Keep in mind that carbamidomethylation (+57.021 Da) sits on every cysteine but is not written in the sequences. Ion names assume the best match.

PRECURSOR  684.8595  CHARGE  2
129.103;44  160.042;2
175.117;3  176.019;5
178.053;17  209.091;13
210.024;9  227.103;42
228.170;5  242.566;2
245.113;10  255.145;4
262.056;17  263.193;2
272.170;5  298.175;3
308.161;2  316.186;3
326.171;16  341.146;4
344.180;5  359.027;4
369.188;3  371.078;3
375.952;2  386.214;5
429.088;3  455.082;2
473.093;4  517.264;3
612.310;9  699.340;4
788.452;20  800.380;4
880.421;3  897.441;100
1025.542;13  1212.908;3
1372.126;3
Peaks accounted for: 175.117 -> y1 +R; 272.170 -> y2 +P; 386.214 -> y3 +N; 612.310 -> y5 +PE; 699.340 -> y6 +S; 800.380 -> y7 +T; 897.441 -> y8 +P; 1025.542 -> y9 +K; 245.113 -> b2 +(+42.01)-TT; 344.180 -> b3 +V; 255.145 -> y2-17; 369.188 -> y3-17; 880.421 -> y8-17; 227.103 -> b2-18; 326.171 -> b3-18; 316.186 -> a3; 228.170 -> int VK; 341.146 -> int PEN
Proposed peptide: (+42.01)-TTVKPTSPENPR
Chance of being right: 0.99
Chemical formula: C58H97N17O21; Precursor error: -0.0 ppm; Precursor neutral mass: 1367.704 Da

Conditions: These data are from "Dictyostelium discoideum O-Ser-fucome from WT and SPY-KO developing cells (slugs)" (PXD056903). Taxon: Dictyostelium discoideum. Experimental condition: strain: AX3; genotype: wild type; treatment: immunoprecipitation with anti-O-Ser-fucose antibody; extract: anti-FOS immunoprecipitate. The proteins had been digested by trypsin. Tandem mass spectra were obtained on Q Exactive Plus by means of HCD fragmentation.